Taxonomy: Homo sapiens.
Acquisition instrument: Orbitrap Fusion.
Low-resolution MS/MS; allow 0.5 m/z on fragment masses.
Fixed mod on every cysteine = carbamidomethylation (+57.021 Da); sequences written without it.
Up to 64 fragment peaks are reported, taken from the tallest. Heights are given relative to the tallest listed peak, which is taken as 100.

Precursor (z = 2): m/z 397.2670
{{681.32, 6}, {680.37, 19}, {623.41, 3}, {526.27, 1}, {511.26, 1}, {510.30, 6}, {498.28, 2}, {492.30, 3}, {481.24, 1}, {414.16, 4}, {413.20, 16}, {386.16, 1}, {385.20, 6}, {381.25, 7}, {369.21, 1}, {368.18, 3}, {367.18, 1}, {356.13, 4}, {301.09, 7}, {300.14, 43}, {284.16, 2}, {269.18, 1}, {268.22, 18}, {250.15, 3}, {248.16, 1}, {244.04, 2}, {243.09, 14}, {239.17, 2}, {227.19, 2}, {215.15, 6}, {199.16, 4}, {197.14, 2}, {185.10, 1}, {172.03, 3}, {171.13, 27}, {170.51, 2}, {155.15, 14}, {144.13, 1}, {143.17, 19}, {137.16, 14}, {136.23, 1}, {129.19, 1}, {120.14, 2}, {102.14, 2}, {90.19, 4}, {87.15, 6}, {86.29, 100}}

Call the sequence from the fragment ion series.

Precursor neutral mass is 792.519 Da (m/z 397.2670, charge state 2+).

y ions, from the C-terminus, starting at water plus a proton (19.018):
y 155.15: +136.13 = a gap, not read here
y 268.22: +113.07 = L/I
y 381.25: +113.03 = L/I
y 510.30: +129.05 = E
y 623.41: +113.11 = L/I
y 680.37: +56.96 = G
MH+ exceeds the last y ion by 113.16, corresponding to L/I

b series read N-terminus first; origin at a proton (1.007):
b2 171.13: +170.12 = tentatively A + V, or G + L/I, order unknown
b4 413.20: +242.07 = tentatively E + L/I, or K/Q + N, order unknown
Delta mass, final b ion to full peptide (MH+ minus water): 362.32 = a gap, not read here

Combined: LGLELL[gap 136.13]. These steps give only the mass of each gap. Mass does not tell L from I, so L stands for either.

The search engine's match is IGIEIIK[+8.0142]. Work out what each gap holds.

136.13 = K[+8.0142] (calculated 136.109)
Total: 792.520 Da calculated, 792.519 Da from the precursor.

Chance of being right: 0.99
Peaks accounted for: y1+ at 155.15; y2+ at 268.22; y3+ at 381.25; y4+ at 510.30; y5+ at 623.41; y6+ at 680.37; b2+ at 171.13; b4+ at 413.20; y1-H2O+ at 137.16; y2-H2O+ at 250.15; y4-H2O+ at 492.30; a2+ at 143.17; a4+ at 385.20; b4+ iso1 at 414.16; y4+ iso1 at 511.26; y6+ iso1 at 681.32